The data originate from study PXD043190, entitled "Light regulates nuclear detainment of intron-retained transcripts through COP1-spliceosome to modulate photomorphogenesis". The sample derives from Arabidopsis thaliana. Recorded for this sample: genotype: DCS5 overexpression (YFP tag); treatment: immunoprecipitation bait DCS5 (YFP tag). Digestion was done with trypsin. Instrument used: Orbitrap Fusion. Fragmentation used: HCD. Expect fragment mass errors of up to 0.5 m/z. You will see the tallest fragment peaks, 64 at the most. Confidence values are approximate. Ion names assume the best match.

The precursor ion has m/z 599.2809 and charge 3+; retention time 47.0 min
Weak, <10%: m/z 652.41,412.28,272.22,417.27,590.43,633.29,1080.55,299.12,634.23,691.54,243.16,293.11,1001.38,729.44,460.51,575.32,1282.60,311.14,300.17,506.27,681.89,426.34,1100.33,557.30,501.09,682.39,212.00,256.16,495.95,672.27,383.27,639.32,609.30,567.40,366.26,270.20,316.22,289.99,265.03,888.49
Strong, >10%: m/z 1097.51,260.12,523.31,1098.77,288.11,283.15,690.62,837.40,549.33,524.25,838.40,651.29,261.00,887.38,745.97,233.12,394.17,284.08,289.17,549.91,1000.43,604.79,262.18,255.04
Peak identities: y2 at 289.17 | y3 at 426.34 | y4 at 523.31 | y5 at 651.29 | y6 at 837.40 | y7 at 1000.43 | y8 at 1097.51 | y8++ at 549.33 | y10 at 1282.60 | y11++ at 690.62 | b2 at 288.11 | b3 at 417.27 | y4-NH3 at 506.27 | b2-H2O at 270.20 | a2 at 260.12 | y9-NH3++ or y9-H2O++ at 604.79 | y5-H2O or y10-NH3++ at 633.29 | y12-H2O++ or b12-NH3++ at 745.97 | y4 13C at 524.25 | y5 13C at 652.41 | y7 13C at 1001.38
Rank 1: TWEPGQPYWQPHNR
Estimated confidence: confident, 99%
Lower-ranked matches: n/a
Modified residues: none; Formula: C83H110N24O22; Monoisotopic mass: 1794.8227 Da; Share of listed intensity explained: 55%; Backbone bonds with an ion: 10 of 13; Precursor neutral mass: 1794.821 Da